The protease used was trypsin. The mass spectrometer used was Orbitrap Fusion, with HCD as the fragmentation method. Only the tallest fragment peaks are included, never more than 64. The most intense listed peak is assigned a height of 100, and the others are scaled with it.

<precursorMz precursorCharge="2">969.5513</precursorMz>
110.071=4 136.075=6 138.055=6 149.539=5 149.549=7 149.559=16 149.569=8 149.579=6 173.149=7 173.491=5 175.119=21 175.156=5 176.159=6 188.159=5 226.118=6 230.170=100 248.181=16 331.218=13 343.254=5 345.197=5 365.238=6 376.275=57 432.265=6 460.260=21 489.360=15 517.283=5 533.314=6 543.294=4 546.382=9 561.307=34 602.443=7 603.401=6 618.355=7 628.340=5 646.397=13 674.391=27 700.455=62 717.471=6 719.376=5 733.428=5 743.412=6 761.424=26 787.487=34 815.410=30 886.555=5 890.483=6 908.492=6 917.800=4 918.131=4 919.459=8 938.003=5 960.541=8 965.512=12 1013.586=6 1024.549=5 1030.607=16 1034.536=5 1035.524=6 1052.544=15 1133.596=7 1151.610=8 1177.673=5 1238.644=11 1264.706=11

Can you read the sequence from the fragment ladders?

The precursor's neutral mass is 1937.088 Da, given m/z 969.5513 and charge 2+.

y ladder from the C-terminus, baseline water + proton = 19.018:
y1 376.275: +357.257 = K(+229.16)
y2 489.360: +113.085 = L/I
y3 546.382: +57.022 = G
y4 603.401: +57.019 = G
y5 700.455: +97.054 = P
y6 787.487: +87.032 = S
y7 886.555: +99.068 = V
y9 1030.607: +144.052 = perhaps G + S (order unknown)
y10 1177.673: +147.066 = F
y11 1264.706: +87.033 = S
What remains between the final y ion and the whole peptide (MH+)? 673.39 = residues not identified by this step

Beginning at a proton (1.007), read the b ions from the N-terminus:
b1 331.218: +330.211 = T with the terminal +229.16
b2 460.260: +129.042 = E
b3 561.307: +101.047 = T
b4 674.391: +113.084 = L/I
b5 761.424: +87.033 = S
b6 908.492: +147.068 = F
b7 965.512: +57.020 = G
b8 1052.544: +87.032 = S
b9 1151.610: +99.066 = V
b10 1238.644: +87.034 = S

The matching sequence is (tmt)-TETISFGSVSPGGIK(tmt), which has a calculated mass of 1937.088 Da. These steps cannot tell L from I.

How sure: almost certain, 99%
Peak assignments: whole tag 230.170, b1 331.218, y1 376.275, a2 432.265, b2 460.260, y2 489.360, a3 533.314, b3-H2O 543.294, y3 546.382, b3 561.307, y4 603.401, a4 646.397, b4 674.391, y5 700.455, a5 733.428, b5-H2O 743.412, b5 761.424, y6 787.487, y7 886.555, b6-H2O 890.483, b6 908.492, precursor-H2O++ 960.541, b7 965.512, y9-NH3 1013.586, a8 1024.549, y9 1030.607, b8-H2O 1034.536, b8 1052.544, b9-H2O 1133.596, b9 1151.610, y10 1177.673, b10 1238.644, y11 1264.706